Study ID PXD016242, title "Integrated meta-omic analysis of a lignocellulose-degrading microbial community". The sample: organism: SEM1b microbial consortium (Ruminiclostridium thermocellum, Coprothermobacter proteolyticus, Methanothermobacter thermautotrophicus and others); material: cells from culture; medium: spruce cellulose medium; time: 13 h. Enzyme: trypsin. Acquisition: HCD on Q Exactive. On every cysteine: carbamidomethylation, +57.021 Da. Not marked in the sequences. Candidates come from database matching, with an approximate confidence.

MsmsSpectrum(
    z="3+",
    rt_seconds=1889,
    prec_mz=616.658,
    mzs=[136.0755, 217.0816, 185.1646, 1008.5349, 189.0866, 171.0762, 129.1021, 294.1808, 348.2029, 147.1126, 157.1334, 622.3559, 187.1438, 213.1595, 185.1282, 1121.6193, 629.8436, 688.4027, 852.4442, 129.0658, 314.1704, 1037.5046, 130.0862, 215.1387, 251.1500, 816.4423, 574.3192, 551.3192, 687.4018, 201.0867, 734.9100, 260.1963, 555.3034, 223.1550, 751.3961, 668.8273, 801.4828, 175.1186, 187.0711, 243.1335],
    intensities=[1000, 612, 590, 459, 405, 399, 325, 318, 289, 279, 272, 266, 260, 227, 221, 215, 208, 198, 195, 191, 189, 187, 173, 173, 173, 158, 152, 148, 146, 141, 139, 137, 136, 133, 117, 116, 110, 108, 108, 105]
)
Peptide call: TDYPLHIGVTEAGTVFK (confidence 99%)
Mods: none | Elemental formula: C85H130N20O26 | Matched intensity: 62% | Backbone bonds with an ion: 11 of 16 | Precursor neutral mass: 1846.952 Da
Fragment assignments: 129.0658 internal-AG; 129.1021 y1-H2O; 130.0862 y1-NH3; 136.0755 imm. Y; 147.1126 y1; 189.0866 a2; 201.0867 internal-EA; 217.0816 b2; 223.1550 internal-LH-CO; 251.1500 internal-LH; 294.1808 y2; 348.2029 internal-PLH; 551.3192 y5; 622.3559 y6; 629.8436 y12²⁺; 668.8273 b13-H2O²⁺; 734.9100 y14²⁺; 751.3961 y7; 816.4423 y15²⁺; 852.4442 y8; 1008.5349 y10; 1121.6193 y11